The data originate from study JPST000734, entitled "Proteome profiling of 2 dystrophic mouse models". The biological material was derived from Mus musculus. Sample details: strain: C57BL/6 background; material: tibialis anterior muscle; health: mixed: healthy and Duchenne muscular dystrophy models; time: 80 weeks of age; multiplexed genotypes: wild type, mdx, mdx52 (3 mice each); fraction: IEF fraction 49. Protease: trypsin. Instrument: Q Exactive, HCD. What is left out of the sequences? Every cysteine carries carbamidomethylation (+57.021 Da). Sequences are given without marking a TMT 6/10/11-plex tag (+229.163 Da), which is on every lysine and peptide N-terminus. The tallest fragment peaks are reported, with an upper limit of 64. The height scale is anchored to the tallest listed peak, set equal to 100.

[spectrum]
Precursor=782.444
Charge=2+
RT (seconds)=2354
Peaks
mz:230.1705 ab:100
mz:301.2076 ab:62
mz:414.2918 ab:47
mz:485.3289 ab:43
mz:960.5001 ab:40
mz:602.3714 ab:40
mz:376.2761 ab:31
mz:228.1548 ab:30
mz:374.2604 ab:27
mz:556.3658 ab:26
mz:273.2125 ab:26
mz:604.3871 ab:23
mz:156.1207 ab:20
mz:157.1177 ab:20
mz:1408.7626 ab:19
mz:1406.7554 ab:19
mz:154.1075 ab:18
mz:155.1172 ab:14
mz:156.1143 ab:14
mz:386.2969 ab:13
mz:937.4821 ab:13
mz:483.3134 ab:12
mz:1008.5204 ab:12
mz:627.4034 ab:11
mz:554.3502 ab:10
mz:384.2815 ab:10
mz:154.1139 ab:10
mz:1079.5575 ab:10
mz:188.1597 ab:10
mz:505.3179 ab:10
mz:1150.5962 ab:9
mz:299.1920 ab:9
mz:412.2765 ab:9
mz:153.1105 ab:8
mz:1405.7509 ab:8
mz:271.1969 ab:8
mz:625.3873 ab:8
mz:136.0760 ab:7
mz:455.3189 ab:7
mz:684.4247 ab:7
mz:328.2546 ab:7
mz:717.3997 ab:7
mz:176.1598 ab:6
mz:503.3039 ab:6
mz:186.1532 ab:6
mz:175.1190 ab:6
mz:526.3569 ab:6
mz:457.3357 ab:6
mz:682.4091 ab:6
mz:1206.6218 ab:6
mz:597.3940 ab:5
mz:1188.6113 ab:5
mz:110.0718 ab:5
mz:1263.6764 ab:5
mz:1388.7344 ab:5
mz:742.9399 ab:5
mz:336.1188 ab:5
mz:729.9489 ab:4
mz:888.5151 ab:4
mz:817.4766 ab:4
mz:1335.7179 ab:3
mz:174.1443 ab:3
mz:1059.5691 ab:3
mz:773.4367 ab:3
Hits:
1. S[Dehydrated]LAAAGYDVEK: fairly high, 90%
Calculated monoisotopic mass: 1562.8710 Da | Matched intensity: 34% | Bond coverage: 9 of 10 | From protein: Histone H1.1 (H1-1, P43275) | Location: 67-77 | Species: Mus musculus
Marked peaks:
* 376.2761 = y1
* 505.3179 = y2
* 604.3871 = y3
* 299.1920 = b1
* 412.2765 = b2
* 483.3134 = b3
* 554.3502 = b4
* 625.3873 = b5
* 682.4091 = b6
* 960.5001 = b8
* 1059.5691 = b9
* 1188.6113 = b10
* 271.1969 = a1
* 384.2815 = a2
* 455.3189 = a3
* 526.3569 = a4
* 597.3940 = a5
* 773.4367 = p-H2O++
* 336.1188 = GYD internal
* 136.0760 = Imm-Y
* 230.1705 = cleaved tag